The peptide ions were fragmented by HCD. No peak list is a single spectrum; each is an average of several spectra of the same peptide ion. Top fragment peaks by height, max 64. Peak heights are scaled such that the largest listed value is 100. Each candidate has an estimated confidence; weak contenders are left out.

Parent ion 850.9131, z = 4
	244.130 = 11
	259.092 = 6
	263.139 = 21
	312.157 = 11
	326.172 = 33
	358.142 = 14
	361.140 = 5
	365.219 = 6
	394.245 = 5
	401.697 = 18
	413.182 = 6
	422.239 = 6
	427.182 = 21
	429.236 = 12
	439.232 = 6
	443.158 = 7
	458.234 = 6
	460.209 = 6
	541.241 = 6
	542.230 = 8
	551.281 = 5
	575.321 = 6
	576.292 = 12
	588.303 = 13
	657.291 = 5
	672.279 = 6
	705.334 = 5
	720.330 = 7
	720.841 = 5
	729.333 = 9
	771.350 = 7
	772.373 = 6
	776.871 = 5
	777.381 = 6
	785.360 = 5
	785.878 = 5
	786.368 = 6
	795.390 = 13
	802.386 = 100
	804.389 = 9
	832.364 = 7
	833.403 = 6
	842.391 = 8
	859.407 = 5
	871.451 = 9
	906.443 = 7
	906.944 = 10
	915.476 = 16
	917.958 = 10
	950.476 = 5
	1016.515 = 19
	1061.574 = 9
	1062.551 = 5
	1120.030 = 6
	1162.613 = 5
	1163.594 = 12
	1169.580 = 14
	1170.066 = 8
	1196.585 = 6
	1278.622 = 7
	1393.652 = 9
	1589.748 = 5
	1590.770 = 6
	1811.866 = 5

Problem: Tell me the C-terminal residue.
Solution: It is arginine (R).

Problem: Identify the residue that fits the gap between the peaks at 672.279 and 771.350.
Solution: They sit 99.071 apart, and that matches valine (V) (residue mass 99.068).

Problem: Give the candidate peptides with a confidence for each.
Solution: {"MPEWQVYDGLHTLLGAPVDDFTLPEHYTR": 0.99}

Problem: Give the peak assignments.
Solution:
263.139 int(VY)
312.157 int(PVD)
358.142 b_3
401.697 y_6^2
413.182 int(PEW)
427.182 int(PVDD)
439.232 y_3
458.234 y_7^2
541.241 int(PEWQ)
576.292 y_4
672.279 b_5
705.334 y_5
720.330 b_12-H2O^2
720.841 b_12-H2O^2 iso1
729.333 b_12^2
771.350 b_6
776.871 b_13-H2O^2
777.381 b_13-NH3^2
785.360 y_6-NH3
785.878 b_13^2
786.368 y_13-H2O^2
795.390 y_13^2
802.386 y_6
833.403 b_14-H2O^2
842.391 b_14^2
859.407 y_15^2
906.443 b_16^2
906.944 y_16-H2O^2
915.476 y_7
1016.515 y_8
1163.594 y_9
1278.622 y_10
1393.652 y_11
1589.748 y_13
1590.770 y_13 iso1
1811.866 b_16